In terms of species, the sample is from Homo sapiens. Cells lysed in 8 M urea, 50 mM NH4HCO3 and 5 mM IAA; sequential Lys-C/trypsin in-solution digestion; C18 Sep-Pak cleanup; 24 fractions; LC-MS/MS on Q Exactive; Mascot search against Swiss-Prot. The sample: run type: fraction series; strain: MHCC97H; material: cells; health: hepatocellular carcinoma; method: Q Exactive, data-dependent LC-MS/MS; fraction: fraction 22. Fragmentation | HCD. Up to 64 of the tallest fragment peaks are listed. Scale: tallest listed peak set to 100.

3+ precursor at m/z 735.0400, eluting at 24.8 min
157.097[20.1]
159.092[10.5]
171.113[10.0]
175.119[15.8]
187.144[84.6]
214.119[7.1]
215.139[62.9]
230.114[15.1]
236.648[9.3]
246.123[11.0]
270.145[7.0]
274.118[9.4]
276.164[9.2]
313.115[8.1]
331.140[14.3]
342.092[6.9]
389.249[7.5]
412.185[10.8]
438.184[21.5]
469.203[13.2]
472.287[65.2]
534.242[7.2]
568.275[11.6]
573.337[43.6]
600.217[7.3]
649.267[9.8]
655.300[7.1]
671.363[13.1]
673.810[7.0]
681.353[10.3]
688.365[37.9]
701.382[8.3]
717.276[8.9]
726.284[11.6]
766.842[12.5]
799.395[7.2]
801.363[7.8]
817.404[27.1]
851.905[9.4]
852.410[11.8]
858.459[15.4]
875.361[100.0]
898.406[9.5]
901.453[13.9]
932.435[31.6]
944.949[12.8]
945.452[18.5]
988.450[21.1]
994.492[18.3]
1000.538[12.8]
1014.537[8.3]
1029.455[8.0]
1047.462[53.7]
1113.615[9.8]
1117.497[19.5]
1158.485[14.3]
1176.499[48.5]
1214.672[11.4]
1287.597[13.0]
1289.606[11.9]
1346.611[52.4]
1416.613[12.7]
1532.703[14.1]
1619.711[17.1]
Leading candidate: TLVSVTKEDLELPEDEEEK [90%]
Modifications: none
Molecular formula: C94H155N21O39
Precursor error: +8.6 ppm
Bonds covered: 8 of 18
Protein: Putative heat shock protein HSP 90-alpha A4 (HSP90AA4P, Q58FG1)
Location: 248-266
Taxon: Homo sapiens
Order not fixed by the main ion series: T1-L2, S4-V5, T6-L10, P13-E14, E16-K19
Peak annotations:
- y7, 875.361
- a2, 187.144
- b2, 215.139
- y7²⁺, 438.184
- y8, 988.450
- y9, 1117.497
- y16²⁺, 945.452
- y14²⁺, 852.410
- y5, 649.267
- int. PEDEE, 600.217
- y4, 534.242